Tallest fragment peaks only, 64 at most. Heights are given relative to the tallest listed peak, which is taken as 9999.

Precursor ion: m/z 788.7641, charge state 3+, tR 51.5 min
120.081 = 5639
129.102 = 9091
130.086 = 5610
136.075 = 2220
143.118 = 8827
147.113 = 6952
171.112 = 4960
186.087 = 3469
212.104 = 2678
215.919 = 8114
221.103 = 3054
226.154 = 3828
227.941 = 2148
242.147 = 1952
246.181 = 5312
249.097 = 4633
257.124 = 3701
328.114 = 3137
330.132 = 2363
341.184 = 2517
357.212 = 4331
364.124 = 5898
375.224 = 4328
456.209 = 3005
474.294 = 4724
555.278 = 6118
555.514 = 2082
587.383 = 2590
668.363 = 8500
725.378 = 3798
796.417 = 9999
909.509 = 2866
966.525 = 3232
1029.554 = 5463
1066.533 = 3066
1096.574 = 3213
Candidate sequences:
- AVPKDDVLQIGQAGEQQLVEVK | fairly high
Calculated mass: 2363.2696 Da; Intensity explained: 64%; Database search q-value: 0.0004; Order taken from the database: A1-V2, P3-V7, L8-Q9, I10-A13, G14-Q17
What each peak is:
| m/z | ion |
|---|---|
| 129.102 | y(1)-H2O |
| 143.118 | a(2) |
| 668.363 | b(13)^2 |
| 147.113 | y(1) |
| 555.278 | int(PKDDV) |
| 130.086 | y(1)-NH3 |
| 1029.554 | y(9) |
| 246.181 | y(2) |
| 171.112 | b(2) |
| 474.294 | y(4) |
| 357.212 | y(3)-H2O |
| 375.224 | y(3) |
| 226.154 | int(PK) |
| 725.378 | b(7) |
| 257.124 | int(QQ) |
| 186.087 | int(GQ) |
| 966.525 | b(9) |
| 456.209 | int(PKDD) |
| 587.383 | y(5) |
| 341.184 | int(PKD) |
| 330.132 | int(DDV) |
| 242.147 | int(LQ) |

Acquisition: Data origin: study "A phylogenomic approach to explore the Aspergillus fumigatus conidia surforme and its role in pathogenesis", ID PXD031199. Conditions of this sample: material: conidial surface peptides (trypsin shaving); medium: potato dextrose agar. The enzyme used for digestion was trypsin. Spectra were acquired on Q Exactive HF.